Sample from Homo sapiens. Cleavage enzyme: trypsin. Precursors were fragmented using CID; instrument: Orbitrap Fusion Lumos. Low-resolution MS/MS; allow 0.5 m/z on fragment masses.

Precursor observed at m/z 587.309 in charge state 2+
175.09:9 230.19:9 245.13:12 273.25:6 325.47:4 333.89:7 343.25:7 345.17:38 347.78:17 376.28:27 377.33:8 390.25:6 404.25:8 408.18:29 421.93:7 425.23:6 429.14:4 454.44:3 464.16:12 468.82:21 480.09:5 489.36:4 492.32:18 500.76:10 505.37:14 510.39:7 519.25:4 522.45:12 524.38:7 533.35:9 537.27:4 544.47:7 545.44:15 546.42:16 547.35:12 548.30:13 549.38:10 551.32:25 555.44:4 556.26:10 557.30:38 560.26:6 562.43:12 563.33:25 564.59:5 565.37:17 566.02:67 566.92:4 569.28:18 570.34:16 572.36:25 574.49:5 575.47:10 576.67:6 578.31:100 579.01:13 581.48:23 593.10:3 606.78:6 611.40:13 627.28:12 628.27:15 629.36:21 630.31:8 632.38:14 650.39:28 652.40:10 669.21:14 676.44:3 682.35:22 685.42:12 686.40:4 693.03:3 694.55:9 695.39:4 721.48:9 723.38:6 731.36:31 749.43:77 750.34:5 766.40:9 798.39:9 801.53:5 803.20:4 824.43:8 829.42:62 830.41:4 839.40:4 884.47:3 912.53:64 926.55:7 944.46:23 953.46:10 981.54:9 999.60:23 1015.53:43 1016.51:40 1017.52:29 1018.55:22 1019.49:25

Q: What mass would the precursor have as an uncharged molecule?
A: The value is 1172.603 Da, the product of (m/z − 1.00728) and 2.

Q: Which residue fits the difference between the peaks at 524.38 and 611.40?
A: They sit 87.02 apart, and that matches serine (S) (residue mass 87.03).

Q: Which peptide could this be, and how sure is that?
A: [+229.1629]-DFASVYSR (0.99)

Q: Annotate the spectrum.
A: y1 = 175.09, y2-NH3 = 245.13, b1 = 345.17, y3-NH3 = 408.18, y3 = 425.23, b2 = 492.32, y4 = 524.38, b3 = 563.33, parent-H2O²⁺ = 578.31, y5 = 611.40, b4-H2O = 632.38, b4 = 650.39, y6 = 682.35, a5 = 721.48, b5-H2O = 731.36, b5 = 749.43, b5 13C = 750.34, y7 = 829.42, y7 13C = 830.41, a6 = 884.47, b6 = 912.53, b7-H2O = 981.54, b7 = 999.60